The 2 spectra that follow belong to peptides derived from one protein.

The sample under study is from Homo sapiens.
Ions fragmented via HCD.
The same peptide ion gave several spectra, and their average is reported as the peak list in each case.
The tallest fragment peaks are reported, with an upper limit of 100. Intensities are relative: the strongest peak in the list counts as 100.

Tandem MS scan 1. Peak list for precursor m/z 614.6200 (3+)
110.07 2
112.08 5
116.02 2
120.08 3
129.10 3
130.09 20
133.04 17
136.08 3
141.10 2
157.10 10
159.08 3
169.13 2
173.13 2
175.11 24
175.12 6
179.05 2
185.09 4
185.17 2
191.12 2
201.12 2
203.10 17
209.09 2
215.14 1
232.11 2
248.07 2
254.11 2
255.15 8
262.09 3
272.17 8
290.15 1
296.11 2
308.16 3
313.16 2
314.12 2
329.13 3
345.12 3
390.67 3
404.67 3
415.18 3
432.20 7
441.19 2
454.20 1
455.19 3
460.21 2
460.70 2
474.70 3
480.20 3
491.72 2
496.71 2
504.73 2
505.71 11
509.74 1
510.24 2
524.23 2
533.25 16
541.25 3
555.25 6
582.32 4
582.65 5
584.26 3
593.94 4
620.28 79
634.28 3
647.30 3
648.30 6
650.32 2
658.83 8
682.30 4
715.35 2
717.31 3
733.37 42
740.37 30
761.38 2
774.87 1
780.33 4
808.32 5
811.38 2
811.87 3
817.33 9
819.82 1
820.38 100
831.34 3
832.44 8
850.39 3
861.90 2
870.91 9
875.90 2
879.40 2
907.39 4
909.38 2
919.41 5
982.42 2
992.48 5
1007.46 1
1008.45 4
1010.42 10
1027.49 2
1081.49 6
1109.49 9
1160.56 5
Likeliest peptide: TTC(cam)YRPAC(cam)VISTC(cam)PR
Reliability: 0.99
Assigned peaks: 133.04 [imm(C(cam))]; 136.08 [imm(Y)]; 173.13 [internal-IS-CO]; 175.11 [a2]; 175.12 [y1]; 185.09 [b2-H2O]; 201.12 [internal-IS]; 203.10 [b2]; 255.15 [y2-NH3]; 262.09 [internal-TC(cam)]; 272.17 [y2]; 329.13 [internal-PAC(cam)]; 345.12 [b3-H2O]; 415.18 [y3-NH3]; 432.20 [y3]; 480.20 [internal-C(cam)YR]; 496.71 [b8-H2O^2+]; 505.71 [b8^2+]; 533.25 [y4]; 555.25 [b9^2+]; 620.28 [y5]; 650.32 [y11-NH3^2+]; 658.83 [y11^2+]; 682.30 [b5]; 715.35 [y6-H2O]; 733.37 [y6]; 740.37 [y12^2+]; 811.87 [y13-NH3^2+]; 820.38 [y13^2+]; 832.44 [y7]; 850.39 [b7]; 861.90 [y14-H2O^2+]; 870.91 [y14^2+]; 982.42 [a8]; 1010.42 [b8]; 1081.49 [a9]; 1109.49 [b9]; 1160.56 [y10]

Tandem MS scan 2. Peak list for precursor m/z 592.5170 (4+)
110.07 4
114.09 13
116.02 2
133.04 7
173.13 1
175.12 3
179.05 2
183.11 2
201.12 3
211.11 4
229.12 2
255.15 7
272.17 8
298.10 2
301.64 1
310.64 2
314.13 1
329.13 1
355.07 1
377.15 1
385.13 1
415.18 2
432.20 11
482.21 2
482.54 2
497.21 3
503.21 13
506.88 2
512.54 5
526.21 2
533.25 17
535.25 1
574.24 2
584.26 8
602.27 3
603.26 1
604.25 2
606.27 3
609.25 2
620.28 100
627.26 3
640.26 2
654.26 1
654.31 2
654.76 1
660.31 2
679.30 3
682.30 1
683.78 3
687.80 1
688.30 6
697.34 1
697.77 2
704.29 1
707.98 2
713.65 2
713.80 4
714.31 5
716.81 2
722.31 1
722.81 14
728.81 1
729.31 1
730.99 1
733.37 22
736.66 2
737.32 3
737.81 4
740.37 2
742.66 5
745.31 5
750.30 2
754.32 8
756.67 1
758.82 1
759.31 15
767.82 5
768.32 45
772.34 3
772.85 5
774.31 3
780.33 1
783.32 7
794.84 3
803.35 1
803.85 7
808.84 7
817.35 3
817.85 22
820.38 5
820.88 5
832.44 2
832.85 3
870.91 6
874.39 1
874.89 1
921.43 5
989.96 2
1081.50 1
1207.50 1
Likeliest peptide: (ac)-VSC(cam)HTTC(cam)YRPAC(cam)VISTC(cam)PR
Reliability: 0.99
Assigned peaks: 110.07 [imm(H)]; 114.09 [a1]; 133.04 [imm(C(cam))]; 175.12 [y1]; 201.12 [a2]; 211.11 [b2-H2O]; 229.12 [b2]; 255.15 [y2-NH3]; 272.17 [y2]; 298.10 [internal-C(cam)H]; 301.64 [y5-H2O^2+]; 310.64 [y5^2+]; 314.13 [b5^2+]; 329.13 [internal-PAC(cam)]; 385.13 [internal-SC(cam)H]; 415.18 [y3-NH3]; 432.20 [y3]; 512.54 [b12^3+]; 526.21 [b4]; 533.25 [y4]; 602.27 [y5-H2O]; 603.26 [y5-NH3]; 604.25 [b9^2+]; 609.25 [b5-H2O]; 620.28 [y5]; 627.26 [b5]; 660.31 [y16^3+]; 679.30 [b11-H2O^2+]; 688.30 [b11^2+]; 713.65 [y17^3+]; 733.37 [y6]; 740.37 [y12^2+]; 742.66 [y18^3+]; 759.31 [b12-H2O^2+]; 768.32 [b12^2+]; 808.84 [b13-H2O^2+]; 817.85 [b13^2+]; 820.38 [y13^2+]; 820.88 [y13^2+ M+1]; 832.44 [y7]; 870.91 [y14^2+]; 874.39 [b14^2+]; 874.89 [b14^2+ M+1]; 921.43 [y15^2+]; 989.96 [y16^2+]; 1207.50 [b9]

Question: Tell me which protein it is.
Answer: Keratin-associated protein 4-8 (KRTAP4-8, Q9BYQ9).

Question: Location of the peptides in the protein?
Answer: VSCHTTCYRPACVISTCPR (158-176), TTCYRPACVISTCPR (162-176).

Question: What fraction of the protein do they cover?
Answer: The sequence coverage is 19 of 185 residues, equal to 10%.